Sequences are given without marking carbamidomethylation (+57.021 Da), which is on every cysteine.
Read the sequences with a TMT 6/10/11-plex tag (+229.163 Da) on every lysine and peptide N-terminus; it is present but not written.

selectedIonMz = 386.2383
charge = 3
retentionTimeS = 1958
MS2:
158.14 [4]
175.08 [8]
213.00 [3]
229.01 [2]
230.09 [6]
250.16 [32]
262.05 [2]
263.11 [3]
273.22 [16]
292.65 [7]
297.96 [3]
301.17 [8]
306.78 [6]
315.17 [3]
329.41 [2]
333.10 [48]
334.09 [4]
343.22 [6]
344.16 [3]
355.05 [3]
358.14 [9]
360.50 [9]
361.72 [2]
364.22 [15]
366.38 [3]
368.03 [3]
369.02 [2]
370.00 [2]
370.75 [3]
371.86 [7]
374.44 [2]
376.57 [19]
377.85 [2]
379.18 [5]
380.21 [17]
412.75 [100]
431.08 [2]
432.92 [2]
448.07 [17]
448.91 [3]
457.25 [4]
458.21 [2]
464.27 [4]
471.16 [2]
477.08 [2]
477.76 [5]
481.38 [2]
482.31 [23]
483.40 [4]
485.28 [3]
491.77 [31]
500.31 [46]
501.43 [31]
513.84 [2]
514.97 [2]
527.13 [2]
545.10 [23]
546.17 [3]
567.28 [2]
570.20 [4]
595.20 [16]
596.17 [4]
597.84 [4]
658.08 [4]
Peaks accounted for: 175.08: y1+ +R, 333.10: y3+ +AS, 545.10: y5+ +PD, 273.22: y5++, 343.22: b1+ +L, 250.16: b2++ +R, 412.75: b5++ +LPD, 491.77: b7++ +AS, 482.31: b2-NH3+, 448.07: y4+ or b6++, 380.21: parent-H2O+++, 483.40: b2-NH3+ M+1, 546.17: y5+ M+1
Best candidate: LRLPDASR
Match probability: 0.99
Molecular formula: C47[13C]4H90N15[15N]O14; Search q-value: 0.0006; Source protein: Microtubule-associated protein 1A (Map1a, Q9QYR6); Organism: Mus musculus

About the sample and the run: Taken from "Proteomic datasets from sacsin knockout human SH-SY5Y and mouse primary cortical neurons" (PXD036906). The sample comes from Mus musculus. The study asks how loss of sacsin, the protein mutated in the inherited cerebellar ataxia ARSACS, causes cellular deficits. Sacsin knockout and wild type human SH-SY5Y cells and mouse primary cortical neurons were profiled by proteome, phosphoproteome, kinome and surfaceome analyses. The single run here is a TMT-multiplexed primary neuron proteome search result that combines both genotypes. The proteins underwent trypsin digestion. Fragmentation method: CID. Expect fragment mass errors of up to 0.5 m/z.